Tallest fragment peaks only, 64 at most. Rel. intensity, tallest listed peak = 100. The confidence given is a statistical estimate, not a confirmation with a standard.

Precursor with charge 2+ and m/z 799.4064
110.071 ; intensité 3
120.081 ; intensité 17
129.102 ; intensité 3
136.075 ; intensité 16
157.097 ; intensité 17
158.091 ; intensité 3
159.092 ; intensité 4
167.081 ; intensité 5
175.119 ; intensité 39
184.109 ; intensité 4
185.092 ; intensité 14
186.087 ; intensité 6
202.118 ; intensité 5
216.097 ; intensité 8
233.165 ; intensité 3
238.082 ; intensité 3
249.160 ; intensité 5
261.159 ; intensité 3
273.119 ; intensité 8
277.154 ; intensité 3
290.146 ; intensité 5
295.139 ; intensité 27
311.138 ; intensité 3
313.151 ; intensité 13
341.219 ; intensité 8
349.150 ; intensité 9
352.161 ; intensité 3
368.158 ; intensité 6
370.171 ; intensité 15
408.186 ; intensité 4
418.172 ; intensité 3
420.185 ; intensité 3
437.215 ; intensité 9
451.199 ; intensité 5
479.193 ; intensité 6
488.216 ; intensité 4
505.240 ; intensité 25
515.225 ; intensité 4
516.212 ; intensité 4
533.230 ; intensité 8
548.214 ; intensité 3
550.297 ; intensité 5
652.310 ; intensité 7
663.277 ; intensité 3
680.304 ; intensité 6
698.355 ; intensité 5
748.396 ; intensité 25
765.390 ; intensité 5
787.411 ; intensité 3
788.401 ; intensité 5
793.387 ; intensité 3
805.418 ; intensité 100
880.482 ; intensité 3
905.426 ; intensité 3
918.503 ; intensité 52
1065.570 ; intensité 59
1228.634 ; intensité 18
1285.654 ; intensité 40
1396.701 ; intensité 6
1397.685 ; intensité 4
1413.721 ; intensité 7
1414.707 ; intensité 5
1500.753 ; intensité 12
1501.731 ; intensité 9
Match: PSQGYFLGPTLFDR
Chance of being right: 0.99
Not ruled out: none close
Modified residues: none
Formula: C75H108N18O21
Theoretical neutral mass: 1596.7936 Da
Precursor mass error: +2.9 ppm
Share of listed intensity explained: 87%
Cleavages seen: 12 of 13
Matched peaks:
110.071 ; intensité 3 (?)
120.081 ; intensité 17 (imm. F)
129.102 ; intensité 3 (?)
136.075 ; intensité 16 (imm. Y)
157.097 ; intensité 17 (a2)
158.091 ; intensité 3 (y1-NH3)
159.092 ; intensité 4 (?)
167.081 ; intensité 5 (b2-H2O)
175.119 ; intensité 39 (y1)
184.109 ; intensité 4 (?)
185.092 ; intensité 14 (b2)
186.087 ; intensité 6 (int(QG))
202.118 ; intensité 5 (?)
216.097 ; intensité 8 (int(SQ))
233.165 ; intensité 3 (int(FL-CO))
238.082 ; intensité 3 (?)
249.160 ; intensité 5 (?)
261.159 ; intensité 3 (int(FL))
273.119 ; intensité 8 (y2-NH3)
277.154 ; intensité 3 (?)
290.146 ; intensité 5 (y2)
295.139 ; intensité 27 (b3-H2O)
311.138 ; intensité 3 (int(YF))
313.151 ; intensité 13 (b3)
341.219 ; intensité 8 (?)
349.150 ; intensité 9 (int(QGY))
352.161 ; intensité 3 (b4-H2O)
368.158 ; intensité 6 (int(GYF))
370.171 ; intensité 15 (b4)
408.186 ; intensité 4 (?)
418.172 ; intensité 3 (?)
420.185 ; intensité 3 (y3-NH3)
437.215 ; intensité 9 (y3)
451.199 ; intensité 5 (?)
479.193 ; intensité 6 (?)
488.216 ; intensité 4 (?)
505.240 ; intensité 25 (a5)
515.225 ; intensité 4 (b5-H2O)
516.212 ; intensité 4 (b5-NH3)
533.230 ; intensité 8 (b5)
548.214 ; intensité 3 (?)
550.297 ; intensité 5 (y4)
652.310 ; intensité 7 (a6)
663.277 ; intensité 3 (b6-NH3)
680.304 ; intensité 6 (b6)
698.355 ; intensité 5 (y12-H2O^2)
748.396 ; intensité 25 (y6)
765.390 ; intensité 5 (a7)
787.411 ; intensité 3 (y7-H2O)
788.401 ; intensité 5 (?)
793.387 ; intensité 3 (b7)
805.418 ; intensité 100 (y7)
880.482 ; intensité 3 (?)
905.426 ; intensité 3 (?)
918.503 ; intensité 52 (y8)
1065.570 ; intensité 59 (y9)
1228.634 ; intensité 18 (y10)
1285.654 ; intensité 40 (y11)
1396.701 ; intensité 6 (?)
1397.685 ; intensité 4 (?)
1413.721 ; intensité 7 (y12)
1414.707 ; intensité 5 (?)
1500.753 ; intensité 12 (y13)
1501.731 ; intensité 9 (?)

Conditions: Peptides were generated by digestion with trypsin. The mass spectrometer used was Q Exactive, with HCD as the fragmentation method.